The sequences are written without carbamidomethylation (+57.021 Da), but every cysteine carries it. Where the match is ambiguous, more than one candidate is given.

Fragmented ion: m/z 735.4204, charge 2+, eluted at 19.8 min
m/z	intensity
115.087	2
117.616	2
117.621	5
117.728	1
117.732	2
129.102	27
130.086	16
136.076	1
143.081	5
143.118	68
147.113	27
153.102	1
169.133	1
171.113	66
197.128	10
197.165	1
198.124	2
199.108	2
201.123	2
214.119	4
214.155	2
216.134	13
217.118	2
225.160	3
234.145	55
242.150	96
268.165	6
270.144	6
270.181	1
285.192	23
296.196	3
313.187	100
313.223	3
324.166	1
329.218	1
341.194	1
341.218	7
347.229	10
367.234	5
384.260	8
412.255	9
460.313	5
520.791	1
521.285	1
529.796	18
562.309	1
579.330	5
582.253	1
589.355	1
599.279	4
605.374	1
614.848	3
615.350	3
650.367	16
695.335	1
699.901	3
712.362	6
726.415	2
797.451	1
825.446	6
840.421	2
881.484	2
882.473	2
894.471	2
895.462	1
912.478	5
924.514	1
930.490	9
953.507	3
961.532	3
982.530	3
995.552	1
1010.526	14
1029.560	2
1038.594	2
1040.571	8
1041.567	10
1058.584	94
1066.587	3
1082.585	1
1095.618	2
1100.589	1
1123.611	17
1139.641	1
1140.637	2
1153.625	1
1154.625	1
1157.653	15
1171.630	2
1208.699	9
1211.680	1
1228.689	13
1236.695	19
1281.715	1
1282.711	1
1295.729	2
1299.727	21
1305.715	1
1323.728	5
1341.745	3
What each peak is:
147.113,y1 +K
234.145,y2 +S
347.229,y3 +L
460.313,y4 +L
589.355,y5 +E
961.532,y8 +SRE
1058.584,y9 +P
529.796,y9^2
1157.653,y10 +V
579.330,y10^2
1228.689,y11 +A
614.848,y11^2
1299.727,y12 +A
650.367,y12^2
699.901,y13^2 +V
171.113,b2 +AV
242.150,b3 +A
313.187,b4 +A
412.255,b5 +V
881.484,b9
1010.526,b10 +E
1123.611,b11 +L
562.309,b11^2
1236.695,b12 +L
1323.728,b13 +S
129.102,y1-18
130.086,y1-17
216.134,y2-18
217.118,y2-17
329.218,y3-18
1040.571,y9-18
520.791,y9-18^2
521.285,y9-17^2
1139.641,y10-18
1281.715,y12-18
1282.711,y12-17
153.102,b2-18
1305.715,b13-18
143.118,a2
214.155,a3
285.192,a4
384.260,a5
982.530,a10
1095.618,a11
1208.699,a12
1295.729,a13
726.415,parent-18^2
115.087,internal AA-28
143.081,internal AA
169.133,internal VP-28
197.128,internal VP
201.123,internal LS
268.165,internal AVP
341.194,internal PSR
341.218,internal VAAV
599.279,internal PSREE
712.362,internal PSREEL
615.350,y11^2 isotope
1041.567,y9-18 isotope
Peptide matches: {"AVAAVPSREELLSK": "99%"}
PTMs: none
Calculated monoisotopic mass: 1468.8249 Da
Precursor error: +0.9 ppm
Explained intensity: 90%
Backbone bonds with an ion: 11 of 13
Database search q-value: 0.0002
Protein match: Large ribosomal subunit protein uL10 (rplJ, C7G6S3)
Protein positions: 124-137
Measured neutral mass: 1468.826 Da
Order not fixed by the main ion series: S7-E9

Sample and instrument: Taxon: Roseburia intestinalis L1-82. Conditions of this sample: strain: L1-82; genome: PRJNA30005; medium: YCFA with 0.5% acetylated galactoglucomannan; time: mid-exponential phase. Digestion: trypsin. The measurements used Q Exactive as the mass spectrometer and HCD for fragmentation.